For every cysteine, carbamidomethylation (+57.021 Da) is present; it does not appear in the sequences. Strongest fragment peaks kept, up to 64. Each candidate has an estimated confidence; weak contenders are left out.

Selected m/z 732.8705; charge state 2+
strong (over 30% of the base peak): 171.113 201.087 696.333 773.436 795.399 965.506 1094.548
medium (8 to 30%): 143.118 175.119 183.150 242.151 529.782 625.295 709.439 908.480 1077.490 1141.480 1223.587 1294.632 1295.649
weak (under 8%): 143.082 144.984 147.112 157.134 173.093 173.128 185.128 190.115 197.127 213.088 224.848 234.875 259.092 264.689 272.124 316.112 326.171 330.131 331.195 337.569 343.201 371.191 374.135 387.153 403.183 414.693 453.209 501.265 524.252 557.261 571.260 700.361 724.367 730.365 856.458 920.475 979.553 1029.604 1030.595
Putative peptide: VAAEEGIVATAYDR
Certainty: confident
PTMs: none
Calculated monoisotopic mass: 1463.7256 Da
Explained intensity: 69%
Bond coverage: 11 of 13
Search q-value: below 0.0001
Measured neutral mass: 1463.726 Da
Order not fixed by the main ion series: V1-A2, Y12-D13
Assignments: 175.119 (y1), 453.209 (y3), 524.252 (y4), 625.295 (y5), 696.333 (y6), 795.399 (y7), 908.480 (y8), 965.506 (y9), 1094.548 (y10), 1223.587 (y11), 1294.632 (y12), 171.113 (b2), 242.151 (b3), 371.191 (b4), 557.261 (b6), 143.118 (a2), 343.201 (a4), 724.367 (precursor-17^2+), 143.082 (internal AA), 173.093 (internal AT), 201.087 (internal AE), 259.092 (internal EE), 272.124 (internal AAE), 316.112 (internal EEG), 330.131 (internal AEE), 387.153 (internal AEEG)

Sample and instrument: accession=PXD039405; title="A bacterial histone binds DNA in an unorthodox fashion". Sample conditions: organism: Bdellovibrio bacteriovorus; material: cells; extract: whole cell extract; method: Q Exactive, HCD, 120 min gradient. Peptides were generated by digestion with trypsin. Fragmentation type: HCD.